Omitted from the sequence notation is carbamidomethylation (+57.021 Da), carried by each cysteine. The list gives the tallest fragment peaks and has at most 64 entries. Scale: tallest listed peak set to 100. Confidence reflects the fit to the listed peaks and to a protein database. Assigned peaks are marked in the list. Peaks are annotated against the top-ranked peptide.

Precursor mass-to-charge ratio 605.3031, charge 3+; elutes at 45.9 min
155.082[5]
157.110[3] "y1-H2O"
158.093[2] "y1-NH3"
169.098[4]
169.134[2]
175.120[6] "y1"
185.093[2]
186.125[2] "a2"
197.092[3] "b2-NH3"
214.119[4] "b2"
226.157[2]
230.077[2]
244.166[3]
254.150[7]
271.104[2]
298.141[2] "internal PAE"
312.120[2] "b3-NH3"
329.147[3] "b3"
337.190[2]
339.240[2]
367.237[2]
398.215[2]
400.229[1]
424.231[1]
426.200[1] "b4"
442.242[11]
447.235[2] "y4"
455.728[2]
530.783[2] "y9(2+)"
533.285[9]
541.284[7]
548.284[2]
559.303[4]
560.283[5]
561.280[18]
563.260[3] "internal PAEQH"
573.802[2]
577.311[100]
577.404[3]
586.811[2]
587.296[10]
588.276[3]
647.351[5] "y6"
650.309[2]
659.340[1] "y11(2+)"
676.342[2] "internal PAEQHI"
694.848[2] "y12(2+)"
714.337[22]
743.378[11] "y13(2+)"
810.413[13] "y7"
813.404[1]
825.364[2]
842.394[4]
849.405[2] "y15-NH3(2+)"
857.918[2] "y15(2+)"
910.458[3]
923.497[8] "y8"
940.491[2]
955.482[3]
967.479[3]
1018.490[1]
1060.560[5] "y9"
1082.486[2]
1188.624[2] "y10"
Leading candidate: VNDPAEQHIYTVNSAR
Certainty: probable, 90%
Mods: none; Elemental formula: C77H120N24O27; Calculated monoisotopic mass: 1812.8755 Da; Mass error: +6.6 ppm; Matched intensity: 25%; Neutral mass: 1812.887 Da; Residues the ladder does not order: T11-V12, N13-A15

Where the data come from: Origin (species): Bombyx mori. The sample: material: whole animal; time: pupa, day 3 post-pupation; stage: pupa. Digestion enzyme: trypsin. Instrument used: Orbitrap Exploris 480. Fragmentation used: HCD.